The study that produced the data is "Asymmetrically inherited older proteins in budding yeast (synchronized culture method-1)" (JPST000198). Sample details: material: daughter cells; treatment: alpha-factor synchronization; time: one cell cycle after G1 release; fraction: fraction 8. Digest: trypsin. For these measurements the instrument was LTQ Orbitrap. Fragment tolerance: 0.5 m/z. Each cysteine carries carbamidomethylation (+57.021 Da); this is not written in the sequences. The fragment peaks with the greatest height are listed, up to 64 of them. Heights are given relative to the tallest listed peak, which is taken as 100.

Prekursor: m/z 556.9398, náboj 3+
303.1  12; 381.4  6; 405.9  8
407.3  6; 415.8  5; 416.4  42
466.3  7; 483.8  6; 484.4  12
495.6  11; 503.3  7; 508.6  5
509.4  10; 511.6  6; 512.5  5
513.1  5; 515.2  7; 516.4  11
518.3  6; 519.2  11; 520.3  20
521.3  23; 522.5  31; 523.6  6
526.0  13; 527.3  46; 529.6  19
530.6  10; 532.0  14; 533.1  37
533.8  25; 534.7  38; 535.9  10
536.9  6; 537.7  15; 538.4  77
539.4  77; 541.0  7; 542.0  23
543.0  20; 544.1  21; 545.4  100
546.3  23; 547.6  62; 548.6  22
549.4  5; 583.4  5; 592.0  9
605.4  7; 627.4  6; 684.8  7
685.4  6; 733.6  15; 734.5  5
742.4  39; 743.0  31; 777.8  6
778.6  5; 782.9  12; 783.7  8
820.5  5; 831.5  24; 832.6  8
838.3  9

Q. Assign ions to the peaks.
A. y5^2 (303.1) | y3 (381.4) | y7^2 (416.4) | y13^3 (495.6) | y4 (518.3) | y14^3 (519.2) | b10^2 (533.1) | y10^2 (592.0) | y5 (605.4) | y11^2 (627.4) | y13^2 (742.4) | y7 (831.5) | y7 M+1 (832.6) | b8 (838.3)

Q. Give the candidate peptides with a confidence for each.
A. NADDAHTIPESHLSR(+6)
ID confidence: 0.99

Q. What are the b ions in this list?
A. b8 and b10.